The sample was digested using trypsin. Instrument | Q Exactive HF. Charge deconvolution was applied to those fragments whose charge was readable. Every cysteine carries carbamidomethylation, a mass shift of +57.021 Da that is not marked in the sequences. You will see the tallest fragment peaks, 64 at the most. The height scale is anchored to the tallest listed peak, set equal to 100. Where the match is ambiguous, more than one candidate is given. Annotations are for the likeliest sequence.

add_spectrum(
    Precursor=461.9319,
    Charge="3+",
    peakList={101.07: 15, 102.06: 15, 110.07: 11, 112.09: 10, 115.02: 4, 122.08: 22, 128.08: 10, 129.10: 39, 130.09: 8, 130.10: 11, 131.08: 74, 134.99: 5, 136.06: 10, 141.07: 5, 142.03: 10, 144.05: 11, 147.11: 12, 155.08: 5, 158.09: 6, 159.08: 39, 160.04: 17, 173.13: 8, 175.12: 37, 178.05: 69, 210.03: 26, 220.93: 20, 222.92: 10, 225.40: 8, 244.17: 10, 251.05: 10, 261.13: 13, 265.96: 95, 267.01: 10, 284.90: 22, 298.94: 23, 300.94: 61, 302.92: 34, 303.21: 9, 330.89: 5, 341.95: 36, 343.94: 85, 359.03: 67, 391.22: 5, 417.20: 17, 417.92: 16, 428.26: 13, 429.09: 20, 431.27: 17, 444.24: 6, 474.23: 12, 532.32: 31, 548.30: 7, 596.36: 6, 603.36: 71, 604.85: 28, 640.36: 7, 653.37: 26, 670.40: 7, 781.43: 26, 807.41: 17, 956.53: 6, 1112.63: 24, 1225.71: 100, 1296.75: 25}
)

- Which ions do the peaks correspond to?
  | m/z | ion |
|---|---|
| 101.07 | imm(Q) |
| 112.09 | imm(R-NH3) |
| 131.08 | a2 |
| 141.07 | b2-H2O |
| 158.09 | y1-NH3 |
| 159.08 | b2 |
| 175.12 | y1 |
| 244.17 | a3 |
| 303.21 | y2 |
| 391.22 | b8++ |
| 428.26 | b4 |
| 431.27 | y3 |
| 532.32 | y4 |
| 548.30 | y10-NH3++ |
| 603.36 | y5 |
| 604.85 | y11-NH3++ |
| 640.36 | y12-NH3++ |
| 653.37 | b7 |
| 781.43 | b8 |
| 956.53 | y9 |
| 1112.63 | y10 |
| 1225.71 | y11 |
| 1296.75 | y12 |

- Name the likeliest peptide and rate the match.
  - SAIRPAGQATQKR - confident, 99%